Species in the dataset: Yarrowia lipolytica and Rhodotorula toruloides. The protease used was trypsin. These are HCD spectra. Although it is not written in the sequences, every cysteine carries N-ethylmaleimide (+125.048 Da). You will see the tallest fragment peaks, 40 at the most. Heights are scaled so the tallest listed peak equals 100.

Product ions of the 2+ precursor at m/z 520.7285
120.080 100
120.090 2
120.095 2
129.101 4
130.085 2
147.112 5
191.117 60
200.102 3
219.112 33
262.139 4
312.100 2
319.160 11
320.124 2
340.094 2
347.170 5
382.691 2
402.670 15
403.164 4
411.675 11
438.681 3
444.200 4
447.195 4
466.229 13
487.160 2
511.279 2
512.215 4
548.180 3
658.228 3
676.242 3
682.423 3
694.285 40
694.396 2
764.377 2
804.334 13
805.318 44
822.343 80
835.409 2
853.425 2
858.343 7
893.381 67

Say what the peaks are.
147.112 [y1] | 262.139 [y2] | 319.160 [y3] | 466.229 [y4] | 694.285 [y5] | 822.343 [y6] | 411.675 [y6^2] | 893.381 [y7] | 447.195 [y7^2] | 219.112 [b2] | 347.170 [b3] | 129.101 [y1-18] | 130.085 [y1-17] | 804.334 [y6-18] | 805.318 [y6-17] | 402.670 [y6-18^2] | 403.164 [y6-17^2] | 438.681 [y7-17^2] | 191.117 [a2] | 512.215 [prec-17^2] | 200.102 [internal-AQ] | 320.124 [internal-FGD] | 548.180 [internal-CFGD] | 120.080 [F immonium]

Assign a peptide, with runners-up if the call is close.
FAQCFGDK (0.99)

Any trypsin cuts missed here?
Zero.

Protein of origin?
Protein phosphatase PP2A regulatory subunit B (Rt10032_c03g1552, A0A511KC36, Rhodotorula toruloides), residues 16 to 23; number of other genes with the same peptide: 3.

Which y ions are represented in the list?
y1, y2, y3, y4, y5, y6 and y7.

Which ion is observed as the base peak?
Peak at m/z 120.080, assigned F immonium: the immonium ion of phenylalanine.